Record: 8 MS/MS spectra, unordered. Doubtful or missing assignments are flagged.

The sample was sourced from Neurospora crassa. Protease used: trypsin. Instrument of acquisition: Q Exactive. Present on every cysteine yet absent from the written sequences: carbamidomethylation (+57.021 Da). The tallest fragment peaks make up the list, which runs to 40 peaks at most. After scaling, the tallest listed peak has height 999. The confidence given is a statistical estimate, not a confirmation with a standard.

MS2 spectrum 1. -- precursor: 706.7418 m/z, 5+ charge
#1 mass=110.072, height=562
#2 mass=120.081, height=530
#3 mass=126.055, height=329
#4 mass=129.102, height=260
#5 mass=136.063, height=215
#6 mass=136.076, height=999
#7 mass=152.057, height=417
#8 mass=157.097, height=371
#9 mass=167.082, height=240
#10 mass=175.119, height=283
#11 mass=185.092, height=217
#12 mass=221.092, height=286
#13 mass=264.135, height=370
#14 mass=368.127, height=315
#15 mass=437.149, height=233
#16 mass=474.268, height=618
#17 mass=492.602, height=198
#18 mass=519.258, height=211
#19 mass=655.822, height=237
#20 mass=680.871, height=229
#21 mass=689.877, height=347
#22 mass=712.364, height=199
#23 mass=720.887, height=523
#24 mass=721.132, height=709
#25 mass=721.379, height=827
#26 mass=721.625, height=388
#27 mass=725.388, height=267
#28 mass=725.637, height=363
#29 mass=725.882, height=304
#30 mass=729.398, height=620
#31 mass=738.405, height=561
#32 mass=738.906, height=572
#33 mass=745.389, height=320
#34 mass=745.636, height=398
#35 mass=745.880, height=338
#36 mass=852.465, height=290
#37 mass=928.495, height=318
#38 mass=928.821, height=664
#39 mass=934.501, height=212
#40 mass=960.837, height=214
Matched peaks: 110.072: immonium H, 136.076: immonium Y, 175.119: y1, 221.092: b2, 368.127: b3, 437.149: b4-H3PO4, 474.268: y4, 492.602: y14+++, 680.871: y13-H2O++, 689.877: y13++, 729.398: y14-H2O++, 738.405: y14++, 738.906: y14++ M+1, 852.465: y8, 934.501: y27+++
ID: YGM[Oxidation]S[Phospho]PPPSATGSRPAHHNLPPVSSRPPPSPTTR
ID confidence: 60%
Other possibilities: YGM[Oxidation]SPPPS[Phospho]ATGSRPAHHNLPPVSSRPPPSPTTR, 10%; YGM[Oxidation]SPPPSATGS[Phospho]RPAHHNLPPVSSRPPPSPTTR, 10%; YGM[Oxidation]SPPPSAT[Phospho]GSRPAHHNLPPVSSRPPPSPTTR, 5%
The peaks do not settle the modification site.

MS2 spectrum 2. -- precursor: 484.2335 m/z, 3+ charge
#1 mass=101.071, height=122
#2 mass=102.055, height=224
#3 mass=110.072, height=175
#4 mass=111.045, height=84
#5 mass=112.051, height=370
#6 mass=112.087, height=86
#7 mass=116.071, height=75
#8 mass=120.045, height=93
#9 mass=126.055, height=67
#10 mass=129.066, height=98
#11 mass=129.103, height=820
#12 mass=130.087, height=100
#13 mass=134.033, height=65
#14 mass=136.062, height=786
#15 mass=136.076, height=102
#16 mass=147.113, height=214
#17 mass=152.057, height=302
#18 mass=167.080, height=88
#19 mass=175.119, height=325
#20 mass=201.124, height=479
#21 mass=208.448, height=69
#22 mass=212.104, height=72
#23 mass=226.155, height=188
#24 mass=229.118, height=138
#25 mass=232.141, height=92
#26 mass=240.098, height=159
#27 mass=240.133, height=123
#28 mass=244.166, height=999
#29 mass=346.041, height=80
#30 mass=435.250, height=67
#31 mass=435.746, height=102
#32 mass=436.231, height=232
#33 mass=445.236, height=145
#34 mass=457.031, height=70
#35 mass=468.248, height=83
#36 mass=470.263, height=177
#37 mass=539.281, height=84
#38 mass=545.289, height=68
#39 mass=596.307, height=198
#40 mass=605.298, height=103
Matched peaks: 101.071: immonium Q, 102.055: immonium E, 129.103: y1-H2O, 130.087: y1-NH3, 147.113: y1, 201.124: a2, 226.155: y2-H2O, 229.118: b2, 244.166: y2, 470.263: y4, 539.281: y5-H3PO4, 596.307: b5-H2O
ID: VEQEKVTS[Phospho]PEPK
ID confidence: 85%
Other possibilities: VEQEKVT[Phospho]SPEPK, 5%
The peaks do not settle the modification site.

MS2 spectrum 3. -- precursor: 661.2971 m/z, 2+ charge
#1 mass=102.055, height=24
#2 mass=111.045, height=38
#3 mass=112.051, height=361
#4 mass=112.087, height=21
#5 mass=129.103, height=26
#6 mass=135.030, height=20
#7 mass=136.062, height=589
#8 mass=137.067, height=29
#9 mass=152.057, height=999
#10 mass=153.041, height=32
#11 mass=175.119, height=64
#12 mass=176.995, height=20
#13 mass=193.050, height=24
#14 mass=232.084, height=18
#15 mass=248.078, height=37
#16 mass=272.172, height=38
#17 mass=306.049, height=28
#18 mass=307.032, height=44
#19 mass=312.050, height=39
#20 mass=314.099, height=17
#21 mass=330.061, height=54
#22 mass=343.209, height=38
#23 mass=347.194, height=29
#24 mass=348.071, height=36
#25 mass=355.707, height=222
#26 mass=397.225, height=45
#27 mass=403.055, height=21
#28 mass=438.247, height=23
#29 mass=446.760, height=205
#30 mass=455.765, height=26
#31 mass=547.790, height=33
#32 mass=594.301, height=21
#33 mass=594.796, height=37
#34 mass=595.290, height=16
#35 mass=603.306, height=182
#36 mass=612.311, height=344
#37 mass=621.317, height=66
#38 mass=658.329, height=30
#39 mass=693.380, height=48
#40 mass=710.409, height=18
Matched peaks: 102.055: a1, 112.087: immonium R-NH3, 175.119: y1, 272.172: y2, 314.099: b3-H2O, 343.209: y3, 347.194: y6-NH3++, 355.707: y6++, 397.225: y7-H3PO4++, 446.760: y8-H3PO4++, 547.790: y10-H3PO4++, 612.311: p-H3PO4++, 693.380: y6-NH3, 710.409: y6
ID: ESDVT[Phospho]PNRAPR
ID confidence: 99%
Other possibilities: none

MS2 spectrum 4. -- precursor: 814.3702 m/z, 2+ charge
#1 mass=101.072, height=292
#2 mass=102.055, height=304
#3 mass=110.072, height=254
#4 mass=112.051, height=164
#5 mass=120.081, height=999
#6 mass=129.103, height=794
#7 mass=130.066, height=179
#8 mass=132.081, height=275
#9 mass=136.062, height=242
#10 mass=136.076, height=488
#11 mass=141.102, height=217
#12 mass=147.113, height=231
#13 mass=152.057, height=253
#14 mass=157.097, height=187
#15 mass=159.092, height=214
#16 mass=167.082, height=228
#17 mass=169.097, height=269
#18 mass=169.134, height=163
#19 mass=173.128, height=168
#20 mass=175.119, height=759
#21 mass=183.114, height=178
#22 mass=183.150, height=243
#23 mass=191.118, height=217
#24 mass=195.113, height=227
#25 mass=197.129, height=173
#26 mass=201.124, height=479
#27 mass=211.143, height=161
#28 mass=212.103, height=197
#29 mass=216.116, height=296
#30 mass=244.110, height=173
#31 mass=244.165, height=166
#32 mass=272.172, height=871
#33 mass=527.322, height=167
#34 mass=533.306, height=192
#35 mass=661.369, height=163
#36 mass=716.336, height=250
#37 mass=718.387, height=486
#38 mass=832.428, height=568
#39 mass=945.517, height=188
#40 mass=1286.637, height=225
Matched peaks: 159.092: immonium W, 175.119: y1, 216.116: a2, 244.110: b2, 533.306: y5, 661.369: y7, 718.387: y8, 832.428: y9, 945.517: y10, 1286.637: y15-H3PO4
ID: GWGGAS[Phospho]SLNGGAASSLR
ID confidence: 65%
Other possibilities: GWGGASS[Phospho]LNGGAASSLR, 25%
The peaks do not settle the modification site.

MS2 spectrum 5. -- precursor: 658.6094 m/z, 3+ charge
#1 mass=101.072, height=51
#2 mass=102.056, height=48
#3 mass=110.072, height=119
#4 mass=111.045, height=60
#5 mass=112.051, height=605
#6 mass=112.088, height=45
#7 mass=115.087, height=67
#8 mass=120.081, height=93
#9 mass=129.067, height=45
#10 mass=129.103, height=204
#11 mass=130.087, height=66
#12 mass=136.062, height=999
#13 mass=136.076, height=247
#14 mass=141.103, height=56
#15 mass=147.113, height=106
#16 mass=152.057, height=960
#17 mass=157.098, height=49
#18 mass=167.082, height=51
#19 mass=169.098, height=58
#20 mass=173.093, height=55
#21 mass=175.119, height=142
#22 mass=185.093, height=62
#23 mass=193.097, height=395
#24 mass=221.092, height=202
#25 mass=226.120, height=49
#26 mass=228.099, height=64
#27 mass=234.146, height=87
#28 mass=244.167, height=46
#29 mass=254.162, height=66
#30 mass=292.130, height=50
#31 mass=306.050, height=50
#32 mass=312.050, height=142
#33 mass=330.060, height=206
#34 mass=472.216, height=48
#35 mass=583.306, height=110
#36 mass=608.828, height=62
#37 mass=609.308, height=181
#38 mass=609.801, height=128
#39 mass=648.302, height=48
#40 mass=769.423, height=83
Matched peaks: 102.056: immonium E, 120.081: immonium F, 129.103: y1-H2O, 130.087: y1-NH3, 136.076: immonium Y, 147.113: y1, 173.093: y3-H2O++, 193.097: a2, 221.092: b2, 234.146: y2, 292.130: b3, 648.302: y14-H3PO4++
ID: GYATSTGSGGGASFS[Phospho]DKESK
ID confidence: 35%
Other possibilities: GYATSTGSGGGAS[Phospho]FSDKESK, 25%; GYATSTGS[Phospho]GGGASFSDKESK, 15%
The peaks do not settle the modification site.

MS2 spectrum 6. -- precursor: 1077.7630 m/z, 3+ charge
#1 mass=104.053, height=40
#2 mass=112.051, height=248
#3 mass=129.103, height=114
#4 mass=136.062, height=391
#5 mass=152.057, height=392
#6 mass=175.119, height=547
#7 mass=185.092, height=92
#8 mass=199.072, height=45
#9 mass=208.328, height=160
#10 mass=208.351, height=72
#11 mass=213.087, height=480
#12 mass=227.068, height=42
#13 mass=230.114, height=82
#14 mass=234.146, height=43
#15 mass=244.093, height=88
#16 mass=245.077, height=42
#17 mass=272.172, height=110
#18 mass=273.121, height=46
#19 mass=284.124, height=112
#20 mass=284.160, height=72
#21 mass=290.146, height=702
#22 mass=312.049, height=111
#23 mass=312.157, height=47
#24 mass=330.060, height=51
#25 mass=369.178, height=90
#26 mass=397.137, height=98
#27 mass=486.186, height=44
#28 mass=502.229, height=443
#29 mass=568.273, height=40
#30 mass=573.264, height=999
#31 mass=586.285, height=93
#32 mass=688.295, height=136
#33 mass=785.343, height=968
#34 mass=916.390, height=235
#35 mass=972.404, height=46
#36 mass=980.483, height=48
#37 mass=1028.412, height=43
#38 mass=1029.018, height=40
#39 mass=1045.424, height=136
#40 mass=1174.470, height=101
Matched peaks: 104.053: immonium M, 175.119: y1, 185.092: int PD-CO, 213.087: int PD, 227.068: b2-H2O, 230.114: int ATG, 244.093: int NE, 245.077: b2, 273.121: y2-NH3, 284.124: int PDA, 290.146: y2, 312.157: int PDV, 369.178: int PDVG, 486.186: b5-H3PO4, 502.229: y4, 573.264: y5, 688.295: y6, 785.343: y7, 916.390: y8, 972.404: y18++, 1045.424: y9, 1174.470: y10
ID: EDS[Phospho]TATGSKETTPDVGSANEEEMPDAPDDR
ID confidence: 20%
Other possibilities: EDSTATGSKETT[Phospho]PDVGSANEEEMPDAPDDR, 20%; EDST[Phospho]ATGSKETTPDVGSANEEEMPDAPDDR, 15%; EDSTAT[Phospho]GSKETTPDVGSANEEEMPDAPDDR, 10%
The peaks do not settle the modification site.

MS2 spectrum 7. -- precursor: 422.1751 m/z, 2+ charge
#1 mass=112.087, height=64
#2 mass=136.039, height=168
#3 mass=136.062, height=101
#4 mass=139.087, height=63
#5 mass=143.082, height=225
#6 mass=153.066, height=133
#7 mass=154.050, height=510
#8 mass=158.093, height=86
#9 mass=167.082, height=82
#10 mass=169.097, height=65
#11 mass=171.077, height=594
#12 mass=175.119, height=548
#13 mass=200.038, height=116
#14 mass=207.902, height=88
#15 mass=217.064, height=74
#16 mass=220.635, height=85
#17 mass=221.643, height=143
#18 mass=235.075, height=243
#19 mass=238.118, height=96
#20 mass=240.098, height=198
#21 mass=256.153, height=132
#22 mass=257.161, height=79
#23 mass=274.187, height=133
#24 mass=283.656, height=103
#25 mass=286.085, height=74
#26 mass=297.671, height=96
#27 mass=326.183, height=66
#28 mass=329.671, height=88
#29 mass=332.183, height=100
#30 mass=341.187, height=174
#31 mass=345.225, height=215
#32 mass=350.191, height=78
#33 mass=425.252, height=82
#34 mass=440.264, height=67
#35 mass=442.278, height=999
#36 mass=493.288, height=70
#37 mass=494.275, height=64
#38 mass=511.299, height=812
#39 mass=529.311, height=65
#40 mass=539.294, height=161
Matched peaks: 112.087: immonium R-NH3, 158.093: y1-NH3, 169.097: int PA, 171.077: b2-CH4SO, 175.119: y1, 217.064: b2-H2O, 221.643: y4++, 235.075: b2, 256.153: y5-H3PO4++, 257.161: y2-NH3, 274.187: y2, 329.671: y6-H3PO4++, 345.225: y3, 425.252: y4-NH3, 442.278: y4, 511.299: y5-H3PO4
ID: SM[Oxidation]S[Phospho]PAVR
ID confidence: 99%
Other possibilities: none

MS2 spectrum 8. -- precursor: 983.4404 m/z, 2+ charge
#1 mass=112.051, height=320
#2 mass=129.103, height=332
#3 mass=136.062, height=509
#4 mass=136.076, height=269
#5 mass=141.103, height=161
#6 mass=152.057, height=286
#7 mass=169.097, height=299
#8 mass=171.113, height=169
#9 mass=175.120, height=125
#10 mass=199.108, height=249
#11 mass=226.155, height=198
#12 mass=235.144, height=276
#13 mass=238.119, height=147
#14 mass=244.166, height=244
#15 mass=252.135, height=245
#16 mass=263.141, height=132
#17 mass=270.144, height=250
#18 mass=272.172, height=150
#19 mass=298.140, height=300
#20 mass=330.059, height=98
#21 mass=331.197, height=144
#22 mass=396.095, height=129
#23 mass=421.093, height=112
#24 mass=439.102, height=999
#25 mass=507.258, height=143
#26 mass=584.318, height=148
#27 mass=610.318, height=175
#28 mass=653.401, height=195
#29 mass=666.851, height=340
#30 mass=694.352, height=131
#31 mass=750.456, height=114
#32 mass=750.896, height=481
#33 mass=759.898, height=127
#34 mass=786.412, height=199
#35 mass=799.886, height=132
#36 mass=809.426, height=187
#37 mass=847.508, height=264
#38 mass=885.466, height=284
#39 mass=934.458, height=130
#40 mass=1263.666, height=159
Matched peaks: 129.103: y1-H2O, 171.113: a2, 199.108: b2, 226.155: y2-H2O, 244.166: y2, 252.135: b3-H2O, 270.144: b3, 298.140: int PEA, 507.258: b6-H3PO4, 610.318: y6-H3PO4, 799.886: y15-H3PO4++, 934.458: p-H3PO4++, 1263.666: y12-H3PO4
ID: TPAPAS[Phospho]PEASRIPAES[Phospho]PK
ID confidence: 55%
Other possibilities: TPAPAS[Phospho]PEAS[Phospho]RIPAESPK, 25%
The peaks do not settle the modification site.